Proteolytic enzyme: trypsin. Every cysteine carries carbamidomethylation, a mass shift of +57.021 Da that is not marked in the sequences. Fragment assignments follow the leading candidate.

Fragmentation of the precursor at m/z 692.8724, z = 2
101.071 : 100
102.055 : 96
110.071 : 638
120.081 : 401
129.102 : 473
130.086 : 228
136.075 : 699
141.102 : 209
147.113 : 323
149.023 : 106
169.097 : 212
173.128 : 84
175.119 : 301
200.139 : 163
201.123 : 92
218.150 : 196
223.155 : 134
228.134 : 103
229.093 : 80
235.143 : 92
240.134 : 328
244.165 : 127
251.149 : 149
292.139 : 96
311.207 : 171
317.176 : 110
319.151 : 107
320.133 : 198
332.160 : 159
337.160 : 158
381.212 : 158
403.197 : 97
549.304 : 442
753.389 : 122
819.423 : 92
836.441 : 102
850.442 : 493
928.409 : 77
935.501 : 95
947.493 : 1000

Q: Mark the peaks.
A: 101.071: a1; 110.071: immonium H; 129.102: y1-H2O; 130.086: y1-NH3; 136.075: immonium Y; 141.102: internal PA-CO; 147.113: y1; 169.097: internal PA; 200.139: y2-H2O; 201.123: y2-NH3; 218.150: y2; 223.155: internal HL-CO; 251.149: internal HL; 319.151: b3-H2O; 320.133: b3-NH3; 332.160: internal PAY; 337.160: b3; 381.212: y3; 403.197: internal PAYA; 549.304: y5; 836.441: b7; 935.501: y8

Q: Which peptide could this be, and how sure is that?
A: QAHLSWLPAYAK (high, 99%)

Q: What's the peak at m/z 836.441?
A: m/z 836.441: b7, the first 7 residues (QAHLSWL), charge 1+.

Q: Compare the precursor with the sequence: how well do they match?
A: Error in ppm: +0.2 (calculated m/z 692.8722).

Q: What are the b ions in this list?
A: b3 and b7.

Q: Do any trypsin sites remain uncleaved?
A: Missed cleavages: none.